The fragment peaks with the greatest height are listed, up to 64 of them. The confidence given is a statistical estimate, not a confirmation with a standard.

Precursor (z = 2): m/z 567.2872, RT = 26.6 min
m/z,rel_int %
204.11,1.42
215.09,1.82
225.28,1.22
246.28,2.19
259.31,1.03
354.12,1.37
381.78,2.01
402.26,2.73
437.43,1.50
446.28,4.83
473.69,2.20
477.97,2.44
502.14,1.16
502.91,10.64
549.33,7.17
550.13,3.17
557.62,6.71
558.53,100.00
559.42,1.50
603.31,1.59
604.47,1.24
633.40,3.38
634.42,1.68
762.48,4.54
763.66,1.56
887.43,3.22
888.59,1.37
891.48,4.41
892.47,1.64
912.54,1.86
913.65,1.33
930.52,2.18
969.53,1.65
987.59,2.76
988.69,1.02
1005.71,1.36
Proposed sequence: ELEEMRAAGK
Probability correct: 0.99
Formula: C46H80N14O17S | Calculated monoisotopic mass: 1132.5547 Da | Error: +4.6 ppm | Matched intensity: 72% | Backbone bonds with an ion: 5 of 9 | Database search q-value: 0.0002 | Neutral mass: 1132.560 Da
Fragment assignments:
y6	633.40
y7 +E	762.48
y7 2+	381.78
y8 +E	891.48
y8 2+	446.28
y9 2+ +L	502.91
b8	930.52
b9-H2O	969.53
parent-H2O 2+	558.53
y6 M+1	634.42
y7 M+1	763.66
y8 M+1	892.47

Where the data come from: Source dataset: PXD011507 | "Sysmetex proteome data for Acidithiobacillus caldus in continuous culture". The sample was taken from Acidithiobacillus caldus. Proteins were subjected to digestion with trypsin. The instrument was LTQ Orbitrap Elite, and the fragmentation method was CID. Fragment tolerance: 0.5 m/z.